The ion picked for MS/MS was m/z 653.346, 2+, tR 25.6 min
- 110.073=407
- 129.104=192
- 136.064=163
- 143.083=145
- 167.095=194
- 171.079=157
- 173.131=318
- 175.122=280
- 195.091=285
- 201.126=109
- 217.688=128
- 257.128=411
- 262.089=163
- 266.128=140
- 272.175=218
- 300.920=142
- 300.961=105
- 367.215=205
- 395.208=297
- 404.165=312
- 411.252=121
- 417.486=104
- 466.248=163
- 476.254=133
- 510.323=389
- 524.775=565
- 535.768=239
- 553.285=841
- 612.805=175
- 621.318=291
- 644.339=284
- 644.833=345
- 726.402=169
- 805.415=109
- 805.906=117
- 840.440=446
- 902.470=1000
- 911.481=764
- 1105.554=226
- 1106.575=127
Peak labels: 175.122 [y1]; 411.252 [y3]; 510.323 [y4]; 726.402 [y6]; 840.440 [y7]; 911.481 [y8]; 524.775 [y9^2+]; 1105.554 [y10]; 553.285 [y10^2+]; 201.126 [b2]; 395.208 [b4]; 466.248 [b5]; 173.131 [a2]; 367.215 [a4]; 644.339 [p-H2O^2+]; 644.833 [p-NH3^2+]; 167.095 [internal GH-CO]; 195.091 [internal GH]; 266.128 [internal GHA]; 110.073 [imm(H)]
Peptide matches: {"SIGHANTDVHVR": "99%"}
Mods: none; Monoisotopic mass: 1304.6585 Da; Matched intensity: 60%; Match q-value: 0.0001; Precursor neutral mass: 1304.677 Da; Order not fixed by the main ion series: S1-I2, T7-D8, H10-V11

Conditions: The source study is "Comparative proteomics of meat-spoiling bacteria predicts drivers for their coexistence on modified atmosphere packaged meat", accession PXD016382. Experimental condition: material: bacterial cells; medium: meat simulation medium; time: exponential growth phase. Digestion: trypsin. Mass spectrometer: Q Exactive HF-X. Fragmentation method: HCD.